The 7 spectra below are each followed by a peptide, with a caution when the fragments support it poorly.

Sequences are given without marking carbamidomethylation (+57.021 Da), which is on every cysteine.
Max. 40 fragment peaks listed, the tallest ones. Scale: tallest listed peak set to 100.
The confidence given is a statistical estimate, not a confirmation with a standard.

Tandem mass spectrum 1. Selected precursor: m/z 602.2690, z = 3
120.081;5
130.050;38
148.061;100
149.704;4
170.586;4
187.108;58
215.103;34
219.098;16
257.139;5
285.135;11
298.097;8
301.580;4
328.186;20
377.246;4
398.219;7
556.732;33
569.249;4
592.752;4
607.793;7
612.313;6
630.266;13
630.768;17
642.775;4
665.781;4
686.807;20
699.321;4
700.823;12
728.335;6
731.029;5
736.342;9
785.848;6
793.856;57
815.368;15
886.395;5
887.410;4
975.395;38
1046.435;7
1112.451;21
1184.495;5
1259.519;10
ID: DVLFHCSQARADADAE
Estimated confidence: 99%
Protein match: Trithorax group protein osa (LOC113499557, A0A7E5W5B5)
Peak identities: imm. F (120.08) | y1-H2O (130.05) | y1 (148.06) | a2 (187.11) | b2 (215.10) | y2 (219.10) | FH-CO internal (257.14) | FH internal (285.14) | HC internal (298.10) | b3 (328.19) | LFH internal (398.22) | b10 2+ (607.79) | b5 (612.31) | y12 2+ (665.78) | b12 2+ (700.82) | b13 2+ (736.34) | b14 2+ (793.86)

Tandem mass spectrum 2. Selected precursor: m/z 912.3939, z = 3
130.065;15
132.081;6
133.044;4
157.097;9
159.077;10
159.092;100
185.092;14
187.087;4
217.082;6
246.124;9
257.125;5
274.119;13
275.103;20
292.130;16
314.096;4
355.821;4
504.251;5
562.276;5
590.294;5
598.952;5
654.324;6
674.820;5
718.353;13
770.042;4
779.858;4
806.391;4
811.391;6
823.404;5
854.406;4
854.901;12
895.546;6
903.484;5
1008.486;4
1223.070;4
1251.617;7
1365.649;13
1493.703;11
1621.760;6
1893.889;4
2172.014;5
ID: DAPSPAPRAQSDTAQQSANSESCSWS
Estimated confidence: 60%
Peak identities: imm. C(cam) (133.04) | PS-CO internal (157.10) | a2 (159.08) | imm. W (159.09) | PS internal (185.09) | DT internal (217.08) | QQ internal (257.13) | y2-H2O (274.12) | y2 (292.13) | b16 2+ (811.39) | b17 2+ (854.90) | b14 (1365.65) | b15 (1493.70) | b16 (1621.76) | b19 (1893.89)

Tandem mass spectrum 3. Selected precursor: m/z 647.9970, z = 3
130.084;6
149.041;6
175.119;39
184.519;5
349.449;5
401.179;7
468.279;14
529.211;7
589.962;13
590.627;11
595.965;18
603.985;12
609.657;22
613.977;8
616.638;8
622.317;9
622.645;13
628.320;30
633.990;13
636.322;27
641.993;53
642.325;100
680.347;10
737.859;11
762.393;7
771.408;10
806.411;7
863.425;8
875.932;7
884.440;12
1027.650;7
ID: DREPPPPERERDHRR
Estimated confidence: 90%
Protein match: Cleavage and polyadenylation specificity factor subunit 6 (LOC113500207, A0A7E5W943)
Peak identities: y1 (175.12) | b3 (401.18) | y3 (468.28) | y14 3+ (609.66) | precursor-H2O 3+ (641.99) | precursor-NH3 3+ (642.33) | b11 2+ (680.35) | b12 2+ (737.86) | y12-H2O 2+ (762.39) | y12 2+ (771.41) | b14-NH3 2+ (875.93) | b14 2+ (884.44)

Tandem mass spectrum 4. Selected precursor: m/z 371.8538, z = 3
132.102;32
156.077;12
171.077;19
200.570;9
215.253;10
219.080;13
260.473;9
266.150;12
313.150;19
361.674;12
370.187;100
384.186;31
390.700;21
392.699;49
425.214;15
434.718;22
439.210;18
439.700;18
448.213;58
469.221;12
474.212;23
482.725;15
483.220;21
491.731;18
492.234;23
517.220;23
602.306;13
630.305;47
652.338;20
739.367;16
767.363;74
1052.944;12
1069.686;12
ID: DMRNLHQSL
Estimated confidence: 99%
Protein match: ubiquitinyl hydrolase 1 (LOC113498786, A0A7E5W283)
Peak identities: y1 (132.10) | a2 (219.08) | b6 2+ (384.19) | b7-H2O 2+ (439.21) | b7-NH3 2+ (439.70) | b7 2+ (448.21) | b8-H2O 2+ (482.73) | b8-NH3 2+ (483.22) | b8 2+ (491.73) | b4 (517.22) | a5 (602.31) | b5 (630.31) | a6 (739.37) | b6 (767.36)

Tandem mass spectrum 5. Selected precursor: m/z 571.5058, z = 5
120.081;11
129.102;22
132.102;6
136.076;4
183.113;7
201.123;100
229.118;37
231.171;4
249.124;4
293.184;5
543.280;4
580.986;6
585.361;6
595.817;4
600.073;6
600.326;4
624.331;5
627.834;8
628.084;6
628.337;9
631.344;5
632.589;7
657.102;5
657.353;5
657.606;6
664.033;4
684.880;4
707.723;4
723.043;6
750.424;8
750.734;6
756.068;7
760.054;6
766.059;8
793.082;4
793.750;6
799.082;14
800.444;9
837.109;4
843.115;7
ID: DLVEFEHEKQVAELREKSTPEKVL
Estimated confidence: 90%
Protein match: Protein lap4 isoform X1 (LOC113496801, A0A7E5VUW9)
Peak identities: imm. F (120.08) | y1 (132.10) | a2 (201.12) | b2 (229.12) | y2 (231.17) | y5 2+ (293.18) | y5 (585.36) | y18 3+ (707.72) | y13 2+ (750.42) | y19 3+ (750.73)

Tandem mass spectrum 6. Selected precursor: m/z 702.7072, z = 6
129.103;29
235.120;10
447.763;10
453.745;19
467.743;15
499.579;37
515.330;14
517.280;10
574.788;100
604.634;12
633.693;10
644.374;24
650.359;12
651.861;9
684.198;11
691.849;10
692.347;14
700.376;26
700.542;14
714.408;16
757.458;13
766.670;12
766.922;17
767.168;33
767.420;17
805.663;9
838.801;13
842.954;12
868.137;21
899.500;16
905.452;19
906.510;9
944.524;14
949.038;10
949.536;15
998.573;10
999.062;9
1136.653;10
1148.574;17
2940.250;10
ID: DLLRDSPHVDPHNLAEMKFVVLEQKYLEHLEAGRVL
Estimated confidence: 99%
Protein match: WD repeat-containing protein 26 (LOC113497806, A0A7E5VZ16)
Peak identities: PH internal (235.12) | y8 2+ (447.76) | b8 2+ (467.74) | b13 3+ (499.58) | y5 (515.33) | b9 2+ (517.28) | b10 2+ (574.79) | y6 (644.37) | y11 2+ (650.36) | b12 2+ (691.85) | b12 2+ isotope (692.35) | y12 2+ (714.41) | y7 (757.46) | y14 2+ (842.95) | y22 3+ (868.14) | y15 2+ (899.50) | b16 2+ (905.45) | y16 2+ (949.04) | y16 2+ isotope (949.54) | y17 2+ (998.57) | y10 (1136.65) | b10 (1148.57)

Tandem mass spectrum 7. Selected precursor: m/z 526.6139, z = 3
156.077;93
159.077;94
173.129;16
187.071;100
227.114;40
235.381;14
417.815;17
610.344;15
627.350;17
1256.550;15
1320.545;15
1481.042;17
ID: DAATSIAAHLSSLLAH
Estimated confidence: 90%
Protein match: Fatty acid synthase (LOC113498344, A0A7E5W0P0)
Peak identities: y1 (156.08) | a2 (159.08) | b2 (187.07) | y2 (227.11) | y12 2+ (610.34) | y6 (627.35)

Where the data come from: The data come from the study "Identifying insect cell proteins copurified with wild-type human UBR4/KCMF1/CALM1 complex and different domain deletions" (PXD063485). Source species: Trichoplusia ni. Recorded for this sample: strain: High Five cells; material: purified recombinant human UBR4/KCMF1/CALM1 complex with copurified insect proteins; extract: HisTrap affinity and size-exclusion purification. The protease here was Asp-N. Spectra were acquired by HCD fragmentation; the instrument was Orbitrap Exploris 480.